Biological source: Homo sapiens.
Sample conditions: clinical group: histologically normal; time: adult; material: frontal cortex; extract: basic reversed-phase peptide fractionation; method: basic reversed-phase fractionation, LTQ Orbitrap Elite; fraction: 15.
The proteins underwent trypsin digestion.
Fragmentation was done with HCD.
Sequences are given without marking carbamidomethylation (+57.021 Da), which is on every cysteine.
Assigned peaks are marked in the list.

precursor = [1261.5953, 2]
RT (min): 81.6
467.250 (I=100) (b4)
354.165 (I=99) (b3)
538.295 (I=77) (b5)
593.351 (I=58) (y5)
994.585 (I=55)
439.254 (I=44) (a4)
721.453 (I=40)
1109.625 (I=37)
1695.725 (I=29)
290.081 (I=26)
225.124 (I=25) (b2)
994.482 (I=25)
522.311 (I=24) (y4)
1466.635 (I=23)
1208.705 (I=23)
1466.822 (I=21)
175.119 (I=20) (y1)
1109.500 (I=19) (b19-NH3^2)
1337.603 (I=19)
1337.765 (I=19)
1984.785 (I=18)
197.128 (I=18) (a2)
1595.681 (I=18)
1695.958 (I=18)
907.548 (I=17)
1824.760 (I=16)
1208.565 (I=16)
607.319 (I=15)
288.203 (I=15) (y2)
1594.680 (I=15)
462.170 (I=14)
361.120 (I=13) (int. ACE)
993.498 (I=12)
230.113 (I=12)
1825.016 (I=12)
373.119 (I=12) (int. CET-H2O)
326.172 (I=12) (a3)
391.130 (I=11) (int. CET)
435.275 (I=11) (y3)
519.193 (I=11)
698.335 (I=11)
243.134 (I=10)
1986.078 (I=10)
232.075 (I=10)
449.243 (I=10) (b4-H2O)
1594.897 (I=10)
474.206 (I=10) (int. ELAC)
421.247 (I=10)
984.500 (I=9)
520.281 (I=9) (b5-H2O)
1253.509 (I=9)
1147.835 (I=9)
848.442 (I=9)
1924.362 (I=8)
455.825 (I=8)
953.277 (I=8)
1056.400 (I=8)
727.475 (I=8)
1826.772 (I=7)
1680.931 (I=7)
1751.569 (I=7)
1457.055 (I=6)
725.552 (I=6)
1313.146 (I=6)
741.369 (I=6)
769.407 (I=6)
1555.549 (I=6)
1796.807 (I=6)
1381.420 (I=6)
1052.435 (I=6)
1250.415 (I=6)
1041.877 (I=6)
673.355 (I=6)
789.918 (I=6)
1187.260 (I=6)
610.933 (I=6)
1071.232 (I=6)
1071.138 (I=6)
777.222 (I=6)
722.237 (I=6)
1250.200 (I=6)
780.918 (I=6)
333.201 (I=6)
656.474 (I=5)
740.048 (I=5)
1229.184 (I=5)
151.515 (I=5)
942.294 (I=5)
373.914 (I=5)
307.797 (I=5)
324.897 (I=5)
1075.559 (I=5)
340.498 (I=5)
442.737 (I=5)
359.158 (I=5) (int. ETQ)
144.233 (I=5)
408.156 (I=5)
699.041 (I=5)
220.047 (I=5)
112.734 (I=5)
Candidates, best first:
* [Gln->pyro-Glu]-QLELACETQEEVDSWKASFLR (fairly confident)
Modifications: cyclisation to pyroglutamate on the N-terminus | Precursor error: -1.4 ppm | Explained intensity: 40% | Backbone bonds with an ion: 9 of 20 | Protein: Dynamin-1 (DNM1, Q05193) | Taxon: Homo sapiens | Measured neutral mass: 2521.176 Da | Order not fixed by the main ion series: Q1-L2, C6-K16